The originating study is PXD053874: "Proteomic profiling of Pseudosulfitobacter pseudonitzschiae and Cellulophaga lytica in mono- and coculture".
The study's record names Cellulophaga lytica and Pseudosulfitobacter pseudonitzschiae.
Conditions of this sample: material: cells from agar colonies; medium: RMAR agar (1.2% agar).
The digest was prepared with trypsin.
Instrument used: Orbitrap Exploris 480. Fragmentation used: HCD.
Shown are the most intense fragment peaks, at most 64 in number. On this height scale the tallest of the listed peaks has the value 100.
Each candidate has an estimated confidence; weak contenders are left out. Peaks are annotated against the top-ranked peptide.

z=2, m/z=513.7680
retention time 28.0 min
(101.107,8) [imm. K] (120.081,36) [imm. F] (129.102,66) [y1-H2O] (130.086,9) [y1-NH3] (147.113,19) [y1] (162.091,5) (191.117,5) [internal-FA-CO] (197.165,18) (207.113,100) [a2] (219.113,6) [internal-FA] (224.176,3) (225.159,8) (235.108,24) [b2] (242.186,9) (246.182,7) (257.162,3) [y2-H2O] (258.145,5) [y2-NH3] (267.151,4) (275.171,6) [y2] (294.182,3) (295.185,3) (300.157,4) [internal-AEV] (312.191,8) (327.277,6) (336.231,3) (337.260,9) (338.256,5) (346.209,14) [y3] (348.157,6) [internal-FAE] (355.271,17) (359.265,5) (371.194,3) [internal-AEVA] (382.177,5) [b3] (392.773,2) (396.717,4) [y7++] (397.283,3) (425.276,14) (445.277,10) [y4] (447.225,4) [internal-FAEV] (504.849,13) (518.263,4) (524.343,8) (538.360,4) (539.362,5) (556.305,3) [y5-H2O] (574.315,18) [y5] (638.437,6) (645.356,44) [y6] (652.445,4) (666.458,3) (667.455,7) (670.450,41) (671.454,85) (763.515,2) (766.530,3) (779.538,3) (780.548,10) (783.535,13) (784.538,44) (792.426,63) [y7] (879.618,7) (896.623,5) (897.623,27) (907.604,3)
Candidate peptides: {"SFFAEVAQK": "99%"}
Calculated monoisotopic mass: 1025.5182 Da
Mass error: +3.2 ppm
Share of listed intensity explained: 52%
Bond coverage: 7 of 8
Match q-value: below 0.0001
Protein: Cellulase (Celly_0269, F0RH66)
Protein positions: 169-177
Order taken from the database: S1-F2
Another precursor seems to contribute: KLIPTLLVK, 2+, precursor 512.86. Ions: b2 242.186, y2 246.182, b3 355.271, y3 359.265, b6 666.458, y6 670.450, b7 779.538, y7 783.535, y8 896.623